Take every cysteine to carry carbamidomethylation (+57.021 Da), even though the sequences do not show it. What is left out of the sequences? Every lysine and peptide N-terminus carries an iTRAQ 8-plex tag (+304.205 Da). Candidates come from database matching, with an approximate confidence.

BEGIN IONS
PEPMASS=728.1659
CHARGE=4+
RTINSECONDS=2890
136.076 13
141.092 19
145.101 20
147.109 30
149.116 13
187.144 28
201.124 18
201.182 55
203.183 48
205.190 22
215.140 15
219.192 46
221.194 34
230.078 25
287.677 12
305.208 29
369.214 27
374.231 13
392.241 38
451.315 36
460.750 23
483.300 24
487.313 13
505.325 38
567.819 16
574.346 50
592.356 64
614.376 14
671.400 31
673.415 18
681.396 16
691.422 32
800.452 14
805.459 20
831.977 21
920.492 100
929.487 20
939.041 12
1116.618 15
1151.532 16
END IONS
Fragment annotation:
451.315,y1 +K
614.376,y2 +Y
671.400,y3 +G
929.487,y5 +EE
681.396,y6++ +K
831.977,y9++ +STL
939.041,y11++ +TL
392.241,b1 +S
505.325,b2 +L
592.356,b3 +S
691.422,b4 +V
805.459,b5 +N
920.492,b6 +D
487.313,b2-H2O
574.346,b3-H2O
673.415,b4-H2O
1116.618,b8-H2O
230.078,internal-ND
136.076,imm(Y)
305.208,tag ion
First choice: SLSVNDITLSTLKEEGYK
Assignment confidence: very high
Backbone bonds with an ion: 13 of 17
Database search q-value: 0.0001

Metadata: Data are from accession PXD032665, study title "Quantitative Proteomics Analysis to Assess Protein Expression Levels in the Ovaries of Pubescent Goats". The material is from Capra hircus. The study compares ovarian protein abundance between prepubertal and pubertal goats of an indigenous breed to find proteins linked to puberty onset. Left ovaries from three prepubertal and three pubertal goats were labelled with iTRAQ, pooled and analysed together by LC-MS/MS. Sample details: strain: Anhui white goat; material: ovary; itraq mix: prepubertal and pubertal ovaries. Protease for the digest: trypsin. Data acquired on Q Exactive HF.